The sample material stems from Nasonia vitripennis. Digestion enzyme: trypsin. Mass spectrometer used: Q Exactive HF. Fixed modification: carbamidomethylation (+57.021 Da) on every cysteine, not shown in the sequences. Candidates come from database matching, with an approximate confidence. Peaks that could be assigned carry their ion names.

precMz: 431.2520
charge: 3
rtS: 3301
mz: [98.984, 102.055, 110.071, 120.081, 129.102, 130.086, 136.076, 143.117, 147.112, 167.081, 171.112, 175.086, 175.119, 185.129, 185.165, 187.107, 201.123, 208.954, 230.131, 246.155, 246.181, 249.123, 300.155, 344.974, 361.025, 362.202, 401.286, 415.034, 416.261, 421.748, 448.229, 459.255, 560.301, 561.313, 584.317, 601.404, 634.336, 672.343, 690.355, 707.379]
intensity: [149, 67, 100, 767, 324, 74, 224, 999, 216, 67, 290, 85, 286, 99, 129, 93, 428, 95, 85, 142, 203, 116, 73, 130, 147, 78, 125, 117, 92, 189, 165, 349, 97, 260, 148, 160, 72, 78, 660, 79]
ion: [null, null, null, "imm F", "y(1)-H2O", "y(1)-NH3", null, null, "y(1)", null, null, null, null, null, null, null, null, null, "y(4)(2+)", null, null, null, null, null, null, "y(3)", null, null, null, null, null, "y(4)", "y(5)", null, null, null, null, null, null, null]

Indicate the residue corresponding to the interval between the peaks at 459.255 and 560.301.
For a gap of 101.046, the match is threonine (T), with residue mass 101.048.

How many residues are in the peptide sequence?
The peptide has 11 residues.

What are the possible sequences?
  LKFPVFTPSQK, probability 99%

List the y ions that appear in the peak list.
y1, y3, y4 and y5.